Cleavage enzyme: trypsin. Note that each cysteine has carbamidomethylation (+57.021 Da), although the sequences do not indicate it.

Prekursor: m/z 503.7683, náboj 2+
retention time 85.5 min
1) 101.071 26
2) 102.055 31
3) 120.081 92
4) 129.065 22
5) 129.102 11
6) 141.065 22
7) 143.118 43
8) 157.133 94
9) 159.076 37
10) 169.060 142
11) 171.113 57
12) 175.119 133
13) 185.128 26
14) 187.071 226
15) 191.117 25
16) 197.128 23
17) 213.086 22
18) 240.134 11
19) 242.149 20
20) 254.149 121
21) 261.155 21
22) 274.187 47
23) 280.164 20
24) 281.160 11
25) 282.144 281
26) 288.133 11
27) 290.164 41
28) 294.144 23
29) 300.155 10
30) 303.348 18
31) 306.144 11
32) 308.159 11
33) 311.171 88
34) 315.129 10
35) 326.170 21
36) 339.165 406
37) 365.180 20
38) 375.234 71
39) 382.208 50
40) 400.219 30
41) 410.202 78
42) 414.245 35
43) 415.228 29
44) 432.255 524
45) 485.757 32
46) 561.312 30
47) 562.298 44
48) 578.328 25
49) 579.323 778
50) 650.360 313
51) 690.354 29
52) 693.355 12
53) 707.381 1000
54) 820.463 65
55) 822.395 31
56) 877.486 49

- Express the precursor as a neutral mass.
  Neutral mass: 1005.522 Da; formula: (m/z − 1.00728) × 2.

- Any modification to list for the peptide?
  No modification to report.

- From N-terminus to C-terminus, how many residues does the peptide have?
  A total of 10 residues.

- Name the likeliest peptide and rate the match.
  EGLGAFGTVR - firm, 99%

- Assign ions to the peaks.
  y1 = 175.119, y2 = 274.187, y3 = 375.234, y4 = 432.255, y5 = 579.323, y5 2+ = 290.164, y6 = 650.360, y7 = 707.381, y8 = 820.463, y9 = 877.486, b2 = 187.071, b3 = 300.155, y4-H2O = 414.245, y4-NH3 = 415.228, y5-H2O = 561.312, y5-NH3 = 562.298, y5-H2O 2+ = 281.160, y7-NH3 = 690.354, b2-H2O = 169.060, b3-H2O = 282.144, b4-H2O = 339.165, b5-H2O = 410.202, a1 = 102.055, a2 = 159.076, GA-CO internal = 101.071, GA internal = 129.065, GL-CO internal = 143.118, GL internal = 171.113, LGA internal = 242.149, FGT-H2O internal = 288.133, FGT internal = 306.144, imm(F) = 120.081

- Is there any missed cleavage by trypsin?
  No.

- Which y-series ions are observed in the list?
  y1, y2, y3, y4, y5, y6, y7, y8 and y9.

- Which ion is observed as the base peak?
  The ion y7 accounts for m/z 707.381: the last 7 residues (GAFGTVR), charge 1+.

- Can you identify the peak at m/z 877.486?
  What appears at m/z 877.486 is y9, namely the last 9 residues (GLGAFGTVR), charge 1+.